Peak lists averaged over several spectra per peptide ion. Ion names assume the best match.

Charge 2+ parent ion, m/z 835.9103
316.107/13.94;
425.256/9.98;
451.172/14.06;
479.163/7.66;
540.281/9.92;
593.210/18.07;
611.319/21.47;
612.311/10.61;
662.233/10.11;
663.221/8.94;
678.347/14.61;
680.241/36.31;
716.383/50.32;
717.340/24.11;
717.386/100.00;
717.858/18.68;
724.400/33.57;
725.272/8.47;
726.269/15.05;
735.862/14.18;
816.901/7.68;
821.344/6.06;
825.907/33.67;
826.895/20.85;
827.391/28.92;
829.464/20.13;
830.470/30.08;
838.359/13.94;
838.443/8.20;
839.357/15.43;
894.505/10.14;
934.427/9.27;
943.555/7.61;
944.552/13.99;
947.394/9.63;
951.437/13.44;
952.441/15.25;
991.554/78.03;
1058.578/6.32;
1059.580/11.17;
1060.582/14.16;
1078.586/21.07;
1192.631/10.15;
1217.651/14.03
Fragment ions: 316.107 [b3], 425.256 [y3], 540.281 [y4], 593.210 [b5], 611.319 [y5], 662.233 [b6-H2O], 663.221 [b6-NH3], 678.347 [y12^2+], 680.241 [b6], 724.400 [y6], 735.862 [y13^2+], 826.895 [precursor-H2O^2+], 827.391 [precursor-NH3^2+], 894.505 [y8], 947.394 [b9], 991.554 [y9], 1060.582 [y10-H2O], 1078.586 [y10], 1192.631 [y11]
Leading candidate: AEDYNSPGIIADHLR
Chance of being right: 99%
Modifications: none
Chemical formula: C72H111N21O25
Calculated monoisotopic mass: 1669.8060 Da
Matched intensity: 45%
Backbone bonds with an ion: 10 of 14

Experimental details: Species of origin: Zea mays. Acquired with CID fragmentation.